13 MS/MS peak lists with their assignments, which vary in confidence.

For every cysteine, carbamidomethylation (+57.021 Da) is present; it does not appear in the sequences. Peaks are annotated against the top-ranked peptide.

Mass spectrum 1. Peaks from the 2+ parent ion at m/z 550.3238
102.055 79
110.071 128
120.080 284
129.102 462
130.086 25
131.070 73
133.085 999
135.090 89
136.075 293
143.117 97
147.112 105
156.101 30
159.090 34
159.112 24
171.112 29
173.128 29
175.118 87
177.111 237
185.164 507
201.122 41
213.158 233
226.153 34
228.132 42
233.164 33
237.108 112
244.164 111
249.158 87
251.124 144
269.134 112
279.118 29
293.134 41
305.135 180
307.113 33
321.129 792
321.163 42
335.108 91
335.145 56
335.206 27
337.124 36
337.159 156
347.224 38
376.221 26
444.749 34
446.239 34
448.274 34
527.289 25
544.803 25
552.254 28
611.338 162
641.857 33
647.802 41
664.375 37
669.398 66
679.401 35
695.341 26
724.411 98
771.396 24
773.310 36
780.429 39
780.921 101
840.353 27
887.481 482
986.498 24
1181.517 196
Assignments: nothing assigned
Matches: no reliable match

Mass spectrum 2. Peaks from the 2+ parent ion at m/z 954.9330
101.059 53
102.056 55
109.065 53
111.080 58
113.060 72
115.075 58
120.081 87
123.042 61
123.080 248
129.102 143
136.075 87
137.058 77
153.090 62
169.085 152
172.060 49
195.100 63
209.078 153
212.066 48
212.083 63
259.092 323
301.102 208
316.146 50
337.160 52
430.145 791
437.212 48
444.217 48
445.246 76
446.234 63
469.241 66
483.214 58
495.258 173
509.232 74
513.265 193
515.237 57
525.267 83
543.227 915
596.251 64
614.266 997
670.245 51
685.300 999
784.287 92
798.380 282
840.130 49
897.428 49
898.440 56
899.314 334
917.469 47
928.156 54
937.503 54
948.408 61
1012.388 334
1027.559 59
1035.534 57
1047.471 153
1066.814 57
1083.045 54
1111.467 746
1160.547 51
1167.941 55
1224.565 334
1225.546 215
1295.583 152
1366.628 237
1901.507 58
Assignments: nothing assigned
Matches: no confident match

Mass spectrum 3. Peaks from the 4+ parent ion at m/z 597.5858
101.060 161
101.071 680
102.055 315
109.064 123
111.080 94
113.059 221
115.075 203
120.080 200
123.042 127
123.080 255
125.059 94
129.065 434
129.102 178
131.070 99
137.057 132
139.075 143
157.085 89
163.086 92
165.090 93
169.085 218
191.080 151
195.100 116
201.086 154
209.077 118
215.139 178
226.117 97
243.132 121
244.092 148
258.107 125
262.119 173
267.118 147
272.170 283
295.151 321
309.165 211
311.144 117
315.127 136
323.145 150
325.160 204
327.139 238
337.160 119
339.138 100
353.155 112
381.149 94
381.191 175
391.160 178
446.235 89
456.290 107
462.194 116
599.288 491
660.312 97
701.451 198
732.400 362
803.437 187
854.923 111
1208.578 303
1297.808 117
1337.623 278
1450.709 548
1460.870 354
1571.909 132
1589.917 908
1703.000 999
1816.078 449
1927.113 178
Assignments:
101.071  a2+
102.055  immonium E
129.065  b2+
129.102  y1-H2O+
258.107  b3+
315.127  ADQ internal
701.451  y6+
1297.808  y11+
1460.870  y12+
1571.909  y13-H2O+
1589.917  y13+
1703.000  y14+
1816.078  y15+
1927.113  y16-NH3+
Matches: {"GAEADQIIEYLKQQVALLKEK": "highly likely, 90%"}

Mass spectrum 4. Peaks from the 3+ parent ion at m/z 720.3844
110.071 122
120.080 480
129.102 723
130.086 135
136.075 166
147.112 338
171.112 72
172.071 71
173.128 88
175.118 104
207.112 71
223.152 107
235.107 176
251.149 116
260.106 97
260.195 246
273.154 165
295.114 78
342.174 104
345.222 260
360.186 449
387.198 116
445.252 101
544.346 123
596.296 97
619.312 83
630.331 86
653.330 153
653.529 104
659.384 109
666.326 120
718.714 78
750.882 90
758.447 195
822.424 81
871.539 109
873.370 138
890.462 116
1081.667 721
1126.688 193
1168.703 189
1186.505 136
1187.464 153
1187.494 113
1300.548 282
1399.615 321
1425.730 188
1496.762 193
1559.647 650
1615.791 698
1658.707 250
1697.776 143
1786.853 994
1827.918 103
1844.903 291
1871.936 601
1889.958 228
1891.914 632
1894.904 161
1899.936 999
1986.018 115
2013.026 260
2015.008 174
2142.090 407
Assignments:
129.102  y1-H2O+
130.086  y1-NH3+
136.075  immonium Y
147.112  y1+
260.195  y2+
544.346  y5+
750.882  b12++
1615.791  b13+
1786.853  b15+
1871.936  a16+
1899.936  b16+
2013.026  b17+
Matches: {"IQRRGPCIIYNEDNGIIK": "highly likely, 90%"}

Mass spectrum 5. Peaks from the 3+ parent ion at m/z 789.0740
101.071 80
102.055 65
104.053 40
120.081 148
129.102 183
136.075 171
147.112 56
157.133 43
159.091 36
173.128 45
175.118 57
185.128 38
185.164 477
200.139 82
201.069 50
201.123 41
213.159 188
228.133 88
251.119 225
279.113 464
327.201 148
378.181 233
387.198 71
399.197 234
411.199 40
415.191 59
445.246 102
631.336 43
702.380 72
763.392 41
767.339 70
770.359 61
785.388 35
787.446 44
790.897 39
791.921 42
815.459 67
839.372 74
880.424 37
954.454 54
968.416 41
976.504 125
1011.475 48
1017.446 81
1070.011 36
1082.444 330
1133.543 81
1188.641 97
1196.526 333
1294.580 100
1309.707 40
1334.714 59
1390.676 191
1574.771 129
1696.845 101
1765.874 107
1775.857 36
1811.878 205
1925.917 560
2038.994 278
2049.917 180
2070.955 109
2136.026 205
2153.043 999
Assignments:
102.055  immonium E
104.053  immonium M
120.081  immonium F
129.102  y1-H2O+
147.112  y1+
185.164  a2+
200.139  IN-CO internal
213.159  b2+
228.133  IN internal
327.201  b3+
763.392  y7+
954.454  y18-H2O++
976.504  y10+
1696.845  y16+
1811.878  y17+
1925.917  y18+
2038.994  y19+
2136.026  y20-NH3+
2153.043  y20+
Matches: {"VINLNDNTFTEKGGVAMAETLK": "highly likely, 90%"}

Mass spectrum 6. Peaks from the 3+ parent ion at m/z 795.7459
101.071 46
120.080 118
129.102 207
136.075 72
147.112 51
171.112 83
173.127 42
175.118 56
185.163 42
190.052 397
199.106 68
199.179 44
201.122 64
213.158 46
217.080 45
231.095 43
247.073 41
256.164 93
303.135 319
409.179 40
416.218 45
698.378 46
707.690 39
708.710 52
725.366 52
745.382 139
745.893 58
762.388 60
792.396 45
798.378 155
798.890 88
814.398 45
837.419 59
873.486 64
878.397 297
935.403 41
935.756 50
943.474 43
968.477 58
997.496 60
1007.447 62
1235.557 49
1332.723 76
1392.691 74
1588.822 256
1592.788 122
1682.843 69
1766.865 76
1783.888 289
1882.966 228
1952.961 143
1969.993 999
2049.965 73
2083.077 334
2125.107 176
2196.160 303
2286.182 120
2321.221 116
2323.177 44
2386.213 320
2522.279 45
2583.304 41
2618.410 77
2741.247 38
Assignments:
120.080  immonium F
129.102  y1-H2O+
136.075  immonium Y
147.112  y1+
171.112  GI internal
173.127  LS-CO internal
190.052  b1+
201.122  LS internal
303.135  b2+
416.218  b3+
837.419  y7+
997.496  b18-NH3++
1682.843  y15+
1766.865  y16-NH3+
1783.888  y16+
1882.966  y17+
1952.961  y18-NH3+
1969.993  y18+
2083.077  y19+
2196.160  y20+
Matches: {"[Acetyl]-M[Oxidation]LLSVTSRPGISTFGYNKNNK": "highly likely, 90%"}

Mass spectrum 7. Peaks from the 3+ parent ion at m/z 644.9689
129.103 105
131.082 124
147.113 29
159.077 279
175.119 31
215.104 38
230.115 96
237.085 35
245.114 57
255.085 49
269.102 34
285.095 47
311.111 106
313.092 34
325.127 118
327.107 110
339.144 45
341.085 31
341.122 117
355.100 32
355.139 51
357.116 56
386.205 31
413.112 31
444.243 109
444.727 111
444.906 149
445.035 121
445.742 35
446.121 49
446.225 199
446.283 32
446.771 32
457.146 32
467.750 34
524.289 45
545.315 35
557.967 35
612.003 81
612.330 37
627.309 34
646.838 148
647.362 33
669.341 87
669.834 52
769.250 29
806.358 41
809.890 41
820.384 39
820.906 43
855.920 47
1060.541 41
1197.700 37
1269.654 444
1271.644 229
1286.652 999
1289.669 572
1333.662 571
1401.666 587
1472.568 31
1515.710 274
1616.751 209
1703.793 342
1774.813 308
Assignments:
131.082  a2+
159.077  b2+
175.119  y1+
230.115  b3+
806.358  y8+
1401.666  y13+
1515.710  y14+
1616.751  y15+
1703.793  y16+
1774.813  y17+
Matches: {"SAASTNPDRVQGAGGQNM[Oxidation]R": "highly likely, 90%"}

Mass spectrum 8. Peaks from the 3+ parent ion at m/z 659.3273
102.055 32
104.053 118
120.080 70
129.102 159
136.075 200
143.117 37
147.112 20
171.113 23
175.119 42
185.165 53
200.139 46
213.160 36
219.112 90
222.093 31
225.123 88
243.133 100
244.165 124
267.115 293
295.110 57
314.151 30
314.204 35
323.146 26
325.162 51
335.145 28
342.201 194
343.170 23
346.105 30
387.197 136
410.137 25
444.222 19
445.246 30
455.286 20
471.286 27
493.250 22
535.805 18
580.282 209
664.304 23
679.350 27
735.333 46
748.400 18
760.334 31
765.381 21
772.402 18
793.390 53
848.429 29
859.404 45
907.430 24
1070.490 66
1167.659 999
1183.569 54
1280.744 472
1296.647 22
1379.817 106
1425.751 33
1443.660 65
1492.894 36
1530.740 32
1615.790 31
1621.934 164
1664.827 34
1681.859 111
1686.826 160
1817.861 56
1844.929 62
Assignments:
104.053  immonium M
120.080  immonium F
136.075  immonium Y
175.119  y1+
267.115  a2+
295.110  b2+
410.137  b3+
493.250  y4+
580.282  y5+
679.350  y6+
748.400  y13++
793.390  b7+
907.430  y8+
1070.490  y9+
1183.569  b10+
1664.827  y15-NH3+
1681.859  y15+
1844.929  y16+
Matches: {"MYDAAKLLYNNVSNFGR": "almost certain, 99%"}

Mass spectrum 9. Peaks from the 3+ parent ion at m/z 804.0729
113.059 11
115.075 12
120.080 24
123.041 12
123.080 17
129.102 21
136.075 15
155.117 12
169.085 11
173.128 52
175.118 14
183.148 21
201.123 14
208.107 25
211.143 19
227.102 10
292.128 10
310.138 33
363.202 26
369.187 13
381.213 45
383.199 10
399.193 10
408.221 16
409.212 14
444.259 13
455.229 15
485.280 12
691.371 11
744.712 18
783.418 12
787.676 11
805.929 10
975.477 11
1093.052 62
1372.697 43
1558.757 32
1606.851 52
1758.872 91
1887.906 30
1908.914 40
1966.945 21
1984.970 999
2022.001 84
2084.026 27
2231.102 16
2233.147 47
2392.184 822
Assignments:
136.075  immonium Y
173.128  TV-CO internal
175.118  y1+
201.123  TV internal
208.107  b2-H2O+
227.102  PE internal
310.138  b3-NH3+
408.221  b4-H2O+
409.212  b4-NH3+
1093.052  y19++
1372.697  y11+
1558.757  y13+
1758.872  y15+
1887.906  y16+
1966.945  y17-H2O+
1984.970  y17+
2084.026  y18+
Matches: {"QPTVPESLADYITAAYVEMRR": "highly likely, 90%"}

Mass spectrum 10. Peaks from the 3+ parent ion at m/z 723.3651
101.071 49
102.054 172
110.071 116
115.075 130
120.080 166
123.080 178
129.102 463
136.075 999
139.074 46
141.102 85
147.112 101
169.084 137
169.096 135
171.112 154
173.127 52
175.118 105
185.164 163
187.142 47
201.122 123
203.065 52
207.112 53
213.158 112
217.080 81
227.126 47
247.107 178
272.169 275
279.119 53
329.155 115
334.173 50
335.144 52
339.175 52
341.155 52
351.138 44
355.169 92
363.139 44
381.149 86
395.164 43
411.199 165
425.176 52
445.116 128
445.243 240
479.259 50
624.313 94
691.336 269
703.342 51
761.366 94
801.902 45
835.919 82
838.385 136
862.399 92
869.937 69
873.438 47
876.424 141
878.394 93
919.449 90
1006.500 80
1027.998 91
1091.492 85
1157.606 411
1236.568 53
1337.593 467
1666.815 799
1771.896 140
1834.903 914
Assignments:
101.071  immonium Q
120.080  immonium F
129.102  y1-H2O+
136.075  immonium Y
147.112  y1+
171.112  b2+
334.173  b3+
479.259  y4+
691.336  y6+
873.438  y8-CH4SO+
1027.998  y19++
1666.815  y15+
1834.903  y17+
Matches: {"IGYPAPNFKATAVM[Oxidation]PDGQFK": "highly likely, 90%"}

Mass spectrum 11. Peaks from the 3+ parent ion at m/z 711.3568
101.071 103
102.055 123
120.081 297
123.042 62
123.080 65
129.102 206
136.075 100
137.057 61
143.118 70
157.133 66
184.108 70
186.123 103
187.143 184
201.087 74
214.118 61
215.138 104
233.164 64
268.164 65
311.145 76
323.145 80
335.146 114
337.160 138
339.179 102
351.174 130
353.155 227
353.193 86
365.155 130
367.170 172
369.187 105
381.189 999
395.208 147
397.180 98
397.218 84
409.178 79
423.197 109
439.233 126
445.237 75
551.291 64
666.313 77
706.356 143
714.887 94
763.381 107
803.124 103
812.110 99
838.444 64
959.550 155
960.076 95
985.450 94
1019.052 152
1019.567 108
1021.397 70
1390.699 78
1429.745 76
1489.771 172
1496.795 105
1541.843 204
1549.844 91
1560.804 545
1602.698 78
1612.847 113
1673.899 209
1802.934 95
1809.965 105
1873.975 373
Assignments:
101.071  immonium Q
102.055  immonium E
353.155  y5-NH3++
397.180  y6++
1390.699  y12+
1489.771  y13+
1560.804  y14+
1673.899  y15+
1802.934  y16+
1809.965  y17-CH4SO+
1873.975  y17+
Matches: {"[Gln->pyro-Glu]-QM[Oxidation]AEIAVNAVLTVADM[Oxidation]ERR": "highly likely, 90%"}

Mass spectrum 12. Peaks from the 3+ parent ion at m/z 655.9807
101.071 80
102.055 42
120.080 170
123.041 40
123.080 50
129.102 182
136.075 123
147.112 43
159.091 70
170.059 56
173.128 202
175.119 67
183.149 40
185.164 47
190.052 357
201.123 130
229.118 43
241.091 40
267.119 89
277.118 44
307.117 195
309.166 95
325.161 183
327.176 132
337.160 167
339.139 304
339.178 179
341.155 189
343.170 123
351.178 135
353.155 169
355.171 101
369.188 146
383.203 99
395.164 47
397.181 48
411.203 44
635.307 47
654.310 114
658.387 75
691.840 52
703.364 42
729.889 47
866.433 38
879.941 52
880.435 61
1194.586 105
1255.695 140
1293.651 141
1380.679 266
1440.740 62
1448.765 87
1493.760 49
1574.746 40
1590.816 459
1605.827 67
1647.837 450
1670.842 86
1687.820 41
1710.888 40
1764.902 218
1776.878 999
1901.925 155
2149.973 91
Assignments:
102.055  immonium E
120.080  immonium F
175.119  y1+
190.052  b1+
351.178  y7-H2O++
879.941  y17-H2O++
880.435  y17-NH3++
1194.586  y11+
1293.651  y12+
1380.679  y13+
1493.760  y14+
1590.816  y15+
1647.837  y16+
1776.878  y17+
Matches: {"[Acetyl]-M[Oxidation]EGPLSVFGDRSTGEAVR": "highly likely, 90%"}

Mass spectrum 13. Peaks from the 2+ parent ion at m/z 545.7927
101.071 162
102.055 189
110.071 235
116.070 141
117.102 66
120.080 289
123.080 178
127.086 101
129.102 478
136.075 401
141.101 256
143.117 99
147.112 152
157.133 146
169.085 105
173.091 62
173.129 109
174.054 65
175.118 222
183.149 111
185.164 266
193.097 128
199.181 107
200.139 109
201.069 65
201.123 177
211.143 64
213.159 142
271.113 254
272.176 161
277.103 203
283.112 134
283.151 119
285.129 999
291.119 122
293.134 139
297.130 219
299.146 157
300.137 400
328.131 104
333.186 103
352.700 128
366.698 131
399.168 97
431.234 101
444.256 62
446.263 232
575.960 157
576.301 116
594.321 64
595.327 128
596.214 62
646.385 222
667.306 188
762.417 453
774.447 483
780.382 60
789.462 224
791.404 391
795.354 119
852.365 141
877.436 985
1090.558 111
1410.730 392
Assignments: nothing assigned
Matches: unidentified

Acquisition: The study covers Homo sapiens and Mus musculus. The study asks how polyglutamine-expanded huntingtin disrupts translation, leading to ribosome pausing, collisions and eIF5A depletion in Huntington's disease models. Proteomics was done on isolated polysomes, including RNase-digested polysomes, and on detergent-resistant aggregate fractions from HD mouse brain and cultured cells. Enzyme: trypsin. Where isotope peaks gave a fragment's charge, it was converted to its singly charged m/z.